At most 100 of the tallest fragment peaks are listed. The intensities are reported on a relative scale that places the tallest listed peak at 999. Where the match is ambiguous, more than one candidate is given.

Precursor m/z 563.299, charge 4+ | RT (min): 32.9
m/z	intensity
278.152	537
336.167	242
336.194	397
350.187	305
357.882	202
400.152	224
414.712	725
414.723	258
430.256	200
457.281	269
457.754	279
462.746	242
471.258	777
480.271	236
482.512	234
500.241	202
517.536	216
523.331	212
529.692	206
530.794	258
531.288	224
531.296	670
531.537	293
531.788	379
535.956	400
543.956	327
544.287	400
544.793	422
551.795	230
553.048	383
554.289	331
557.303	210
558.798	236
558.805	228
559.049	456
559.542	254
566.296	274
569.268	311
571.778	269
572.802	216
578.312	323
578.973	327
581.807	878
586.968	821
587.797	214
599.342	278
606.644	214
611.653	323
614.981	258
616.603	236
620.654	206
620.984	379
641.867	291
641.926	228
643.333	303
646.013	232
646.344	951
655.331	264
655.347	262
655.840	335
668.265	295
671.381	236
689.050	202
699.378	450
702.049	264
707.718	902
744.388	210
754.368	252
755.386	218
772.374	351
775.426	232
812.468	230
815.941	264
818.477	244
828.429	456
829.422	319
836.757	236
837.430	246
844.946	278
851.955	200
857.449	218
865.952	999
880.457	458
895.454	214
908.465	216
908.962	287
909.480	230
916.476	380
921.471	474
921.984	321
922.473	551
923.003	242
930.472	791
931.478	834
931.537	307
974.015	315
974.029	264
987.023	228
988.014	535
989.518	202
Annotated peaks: y2 (278.15), y10^2 (581.81), y11^2 (655.35), y16^3 (646.01), y18^3 (707.72), b6 (699.38), b6^2 (350.19), b7 (828.43), b7^2 (414.71), b8^2 (471.26), b9^2 (544.79), b14^3 (544.29), b15^3 (586.97), b16^2 (930.47), b16^3 (620.65), b17^2 (987.02), y10-H2O^2 (572.80), y11-H2O^2 (646.34), b5-NH3 (569.27), b8-NH3^2 (462.75), b16-H2O^2 (921.47), a6 (671.38), precursor-H2O^4 (558.80), precursor-NH3^4 (559.05), b16^3 iso1 (620.98)
What it could be: {"(ac)-SGKDRIEIFPSRMAQTIMK": 0.99}
Modified residues: acetylation on the N-terminus
Elemental formula: C97H164N28O29S2
Calculated mass: 2249.1660 Da
Bond coverage: 10 of 18
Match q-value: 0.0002
Protein: V-type proton ATPase subunit D (Atp6v1d, P57746)
Protein positions: 2-20
Protein's organism: Mus musculus
Measured neutral mass: 2249.167 Da
Order not fixed by the main ion series: G2-K3, D4-I6, P10-A14, M18-K19

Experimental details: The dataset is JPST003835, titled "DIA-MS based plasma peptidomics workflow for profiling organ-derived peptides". The biological source of the sample is Mus musculus. Endogenous peptide extraction from mouse plasma (6 µL equivalent) and organs (400 µg equivalent); timsTOF HT LC-MS with DDA and DIA acquisition; some liver DDA runs compare precursor charge ranges 1-5 and 2-5. Recorded for this sample: material: kidney; extract: endogenous peptide extract. Peptides analyzed as is, no protease digest. The instrument used was timsTOF HT.